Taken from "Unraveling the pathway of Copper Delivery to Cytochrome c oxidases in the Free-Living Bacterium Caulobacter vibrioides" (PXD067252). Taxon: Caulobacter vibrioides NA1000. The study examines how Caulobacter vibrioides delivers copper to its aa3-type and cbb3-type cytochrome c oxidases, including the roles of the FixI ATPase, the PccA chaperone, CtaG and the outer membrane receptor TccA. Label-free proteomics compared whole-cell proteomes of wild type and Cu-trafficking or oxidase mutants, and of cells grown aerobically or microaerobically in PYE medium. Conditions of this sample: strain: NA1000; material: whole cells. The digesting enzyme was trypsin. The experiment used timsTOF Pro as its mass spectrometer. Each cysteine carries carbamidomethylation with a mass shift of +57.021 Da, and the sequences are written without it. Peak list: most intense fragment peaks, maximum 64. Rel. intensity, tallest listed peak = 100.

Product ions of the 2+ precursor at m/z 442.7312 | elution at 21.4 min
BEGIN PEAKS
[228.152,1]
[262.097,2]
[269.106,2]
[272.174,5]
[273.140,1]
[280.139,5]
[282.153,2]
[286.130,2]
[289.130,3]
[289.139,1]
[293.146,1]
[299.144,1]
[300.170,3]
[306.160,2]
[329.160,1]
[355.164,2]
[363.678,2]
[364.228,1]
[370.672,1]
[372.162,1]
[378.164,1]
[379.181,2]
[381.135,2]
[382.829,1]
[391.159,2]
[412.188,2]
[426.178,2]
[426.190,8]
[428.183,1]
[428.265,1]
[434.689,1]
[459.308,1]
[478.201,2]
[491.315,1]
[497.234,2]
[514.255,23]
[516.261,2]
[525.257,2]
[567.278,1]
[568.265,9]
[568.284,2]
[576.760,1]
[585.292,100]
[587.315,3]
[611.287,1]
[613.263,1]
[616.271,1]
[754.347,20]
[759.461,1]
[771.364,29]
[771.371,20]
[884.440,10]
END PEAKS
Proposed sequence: IWAAHMR, probability 99%
PTMs: none
Calculated mass: 883.4487 Da
Mass error: -0.9 ppm
Intensity explained: 68%
Bonds covered: 4 of 6
Protein match: Vegetatible incompatibility protein HET-E-1 (CCNA_00326, A0A0H3C517)
Protein positions: 285-291
Organism: Caulobacter vibrioides
Precursor neutral mass: 883.448 Da
Labelled peaks:
BEGIN PEAKS
[228.152,1] (?)
[262.097,2] (?)
[269.106,2] (int. HM)
[272.174,5] (a2+)
[273.140,1] (?)
[280.139,5] (int. AAH)
[282.153,2] (?)
[286.130,2] (?)
[289.130,3] (y2-NH3+)
[289.139,1] (?)
[293.146,1] (y5++)
[299.144,1] (?)
[300.170,3] (b2+)
[306.160,2] (y2+)
[329.160,1] (int. WAA)
[355.164,2] (?)
[363.678,2] (?)
[364.228,1] (?)
[370.672,1] (?)
[372.162,1] (?)
[378.164,1] (?)
[379.181,2] (?)
[381.135,2] (?)
[382.829,1] (?)
[391.159,2] (?)
[412.188,2] (?)
[426.178,2] (?)
[426.190,8] (y3-NH3+)
[428.183,1] (?)
[428.265,1] (?)
[434.689,1] (?)
[459.308,1] (?)
[478.201,2] (?)
[491.315,1] (?)
[497.234,2] (?)
[514.255,23] (y4+)
[516.261,2] (?)
[525.257,2] (?)
[567.278,1] (?)
[568.265,9] (y5-NH3+)
[568.284,2] (?)
[576.760,1] (?)
[585.292,100] (y5+)
[587.315,3] (?)
[611.287,1] (?)
[613.263,1] (?)
[616.271,1] (?)
[754.347,20] (y6-NH3+)
[759.461,1] (?)
[771.364,29] (?)
[771.371,20] (y6+)
[884.440,10] (?)
END PEAKS